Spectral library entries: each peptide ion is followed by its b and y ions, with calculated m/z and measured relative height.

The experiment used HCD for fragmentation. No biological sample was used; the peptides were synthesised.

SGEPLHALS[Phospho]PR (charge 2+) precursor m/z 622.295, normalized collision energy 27
145.061=60 (b2)
175.119=50 (y1)
272.172=999 (y2)
274.103=100 (b3)
371.156=40 (b4)
380.679=80 (y6^2+)
439.170=60 (y3)
484.240=90 (b5)
485.747=519 (y8^2+)
550.268=50 (y9^2+)
552.254=50 (y4)
621.299=120 (b6)
623.291=120 (y5)
692.336=70 (b7)
760.350=150 (y6)
805.420=50 (b8)
970.487=120 (y8)

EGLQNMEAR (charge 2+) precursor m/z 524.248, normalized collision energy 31
175.119=140 (y1)
187.071=190 (b2)
246.156=390 (y2)
300.155=40 (b3)
374.674=50 (y6^2+)
375.199=300 (y3)
428.214=20 (b4)
431.216=30 (y7^2+)
506.239=440 (y4)
620.282=999 (y5)
748.341=609 (y6)
861.425=70 (y7)
918.446=70 (y8)

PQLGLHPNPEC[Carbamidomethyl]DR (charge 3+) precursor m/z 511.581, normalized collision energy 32
175.119=180 (y1)
226.119=390 (b2)
323.687=90 (b6^2+)
338.640=150 (y5^2+)
339.203=80 (b3)
395.661=20 (y6^2+)
396.224=70 (b4)
429.235=80 (b8^2+)
444.187=280 (y7^2+)
450.177=80 (y3)
509.308=110 (b5)
512.717=170 (y8^2+)
542.283=10 (b10^2+)
579.219=50 (y4)
597.770=150 (y10^2+)
646.367=240 (b6)
654.312=579 (y11^2+)
676.272=969 (y5)
718.341=160 (y12^2+)
790.315=170 (y6)
887.368=999 (y7)
1024.427=70 (y8)
1194.532=40 (y10)

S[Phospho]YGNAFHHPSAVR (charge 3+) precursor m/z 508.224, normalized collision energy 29
175.119=80 (y1)
265.158=420 (y5^2+)
331.069=20 (b2)
333.688=160 (y6^2+)
345.224=40 (y3)
388.090=20 (b3)
402.217=150 (y7^2+)
432.257=110 (y4)
475.751=110 (y8^2+)
511.270=160 (y9^2+)
529.309=939 (y5)
568.291=669 (y10^2+)
596.802=999 (y11^2+)
666.368=320 (y6)
678.334=240 (y12^2+)
803.427=110 (y7)
950.495=20 (y8)

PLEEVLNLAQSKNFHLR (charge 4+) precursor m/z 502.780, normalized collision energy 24
211.144=82 (b2)
288.203=20 (y2)
340.187=61 (b3)
343.858=20 (y8^3+)
367.537=102 (y9^3+)
405.232=82 (y10^3+)
425.262=41 (y3)
443.246=143 (y11^3+)
451.254=143 (y7^2+)
469.229=184 (b4)
480.941=82 (y12^3+)
515.283=428 (y8^2+)
550.802=999 (y9^2+)
568.298=530 (b5)
599.992=61 (y15^3+)
607.344=428 (y10^2+)
637.686=41 (y16^3+)
664.365=652 (y11^2+)
681.382=143 (b6)
686.373=41 (y5)
720.907=102 (y12^2+)
770.441=41 (y13^2+)
795.425=204 (b7)
834.963=20 (y14^2+)
908.509=41 (b8)

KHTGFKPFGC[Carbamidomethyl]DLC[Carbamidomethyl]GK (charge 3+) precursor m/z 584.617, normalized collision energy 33
147.113=186 (y1)
204.134=418 (y2)
266.161=395 (b2)
350.200=46 (b6^2+)
364.165=395 (y3)
367.209=70 (b3)
398.727=46 (b7^2+)
424.230=23 (b4)
472.261=46 (b8^2+)
477.249=372 (y4)
527.228=511 (y9^2+)
571.299=279 (b5)
591.276=186 (y10^2+)
592.276=209 (y5)
638.301=93 (b11^2+)
664.810=23 (y11^2+)
693.321=209 (y12^2+)
694.843=46 (b12^2+)
699.394=70 (b6)
743.844=744 (y13^2+)
752.307=139 (y6)
803.369=232 (b14^2+)
809.328=627 (y7)
812.374=372 (y14^2+)
956.396=279 (y8)
1053.449=999 (y9)
1181.544=46 (y10)
1385.634=46 (y12)

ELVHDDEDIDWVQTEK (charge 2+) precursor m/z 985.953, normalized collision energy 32
147.113=230 (y1)
243.134=440 (b2)
276.155=140 (y2)
377.203=450 (y3)
479.261=230 (b4)
505.262=509 (y4)
594.288=130 (b5)
604.330=300 (y5)
709.315=80 (b6)
790.409=370 (y6)
815.355=999 (y13^2+)
838.358=90 (b7)
864.889=160 (y14^2+)
905.436=180 (y7)
921.431=100 (y15^2+)
953.385=210 (b8)
1018.520=160 (y8)
1066.469=190 (b9)
1133.547=120 (y9)
1181.496=559 (b10)
1262.590=70 (y10)
1367.575=200 (b11)
1377.617=220 (y11)
1466.643=160 (b12)
1492.644=360 (y12)
1629.703=140 (y13)

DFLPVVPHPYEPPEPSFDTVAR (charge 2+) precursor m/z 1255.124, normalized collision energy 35
175.119=180 (y1)
246.156=40 (y2)
263.103=569 (b2)
345.224=20 (y3)
376.187=500 (b3)
446.272=549 (y4)
473.239=470 (b4)
561.299=50 (y5)
572.308=400 (b5)
608.304=400 (y11^2+)
671.376=280 (b6)
672.825=20 (y12^2+)
708.367=20 (y6)
768.429=50 (b7)
802.883=160 (y14^2+)
871.413=100 (y15^2+)
892.452=529 (y8)
905.488=210 (b8)
919.939=490 (y16^2+)
969.473=120 (y17^2+)
1021.495=40 (y9)
1067.534=300 (y19^2+)
1118.548=100 (y10)
1124.076=30 (y20^2+)
1165.604=20 (b10)
1197.610=60 (y21^2+)
1215.600=999 (y11)
1294.647=130 (b11)
1507.706=20 (y13)
1604.759=200 (y14)

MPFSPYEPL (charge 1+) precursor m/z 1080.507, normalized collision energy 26
132.102=20 (y1)
229.155=110 (y2)
358.197=40 (y3)
376.169=40 (b3)
463.201=180 (b4)
560.254=30 (b5)
618.313=390 (y5)
705.345=140 (y6)
723.317=130 (b6)
852.360=999 (b7)
949.467=60 (y8)